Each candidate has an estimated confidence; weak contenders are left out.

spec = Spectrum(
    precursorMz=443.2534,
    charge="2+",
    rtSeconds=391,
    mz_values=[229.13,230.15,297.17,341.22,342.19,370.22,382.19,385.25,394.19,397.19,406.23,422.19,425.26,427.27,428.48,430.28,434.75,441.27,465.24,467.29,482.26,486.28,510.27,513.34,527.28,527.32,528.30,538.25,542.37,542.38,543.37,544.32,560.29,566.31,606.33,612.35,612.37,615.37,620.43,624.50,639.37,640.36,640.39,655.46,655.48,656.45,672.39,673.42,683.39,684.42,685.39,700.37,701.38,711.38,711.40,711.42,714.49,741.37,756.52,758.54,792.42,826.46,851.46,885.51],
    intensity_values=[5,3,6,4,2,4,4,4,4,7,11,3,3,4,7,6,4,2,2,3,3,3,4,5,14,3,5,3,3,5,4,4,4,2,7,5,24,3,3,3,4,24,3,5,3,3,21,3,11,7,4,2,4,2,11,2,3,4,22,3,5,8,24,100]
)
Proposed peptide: [Carbamidomethyl]-RGANALAR
Match confidence: more likely than not
What each peak is:
m/z 229.13: y2-NH3
m/z 342.19: b3
m/z 430.28: y4
m/z 434.75: precursor-NH3++
m/z 527.28: y5-NH3
m/z 544.32: y5
m/z 615.37: y6
m/z 640.36: b6
m/z 672.39: y7
m/z 711.38: b7
m/z 885.51: precursor

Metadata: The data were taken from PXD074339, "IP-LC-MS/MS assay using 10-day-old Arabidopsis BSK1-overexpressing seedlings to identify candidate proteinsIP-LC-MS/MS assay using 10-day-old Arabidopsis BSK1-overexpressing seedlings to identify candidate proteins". The sample under study is from Arabidopsis thaliana. Recorded for this sample: material: seedlings; time: 10 days; extract: anti-GFP immunoprecipitation. Protease for the digest: trypsin. Fragment spectra were generated by CID and measured on timsTOF Pro.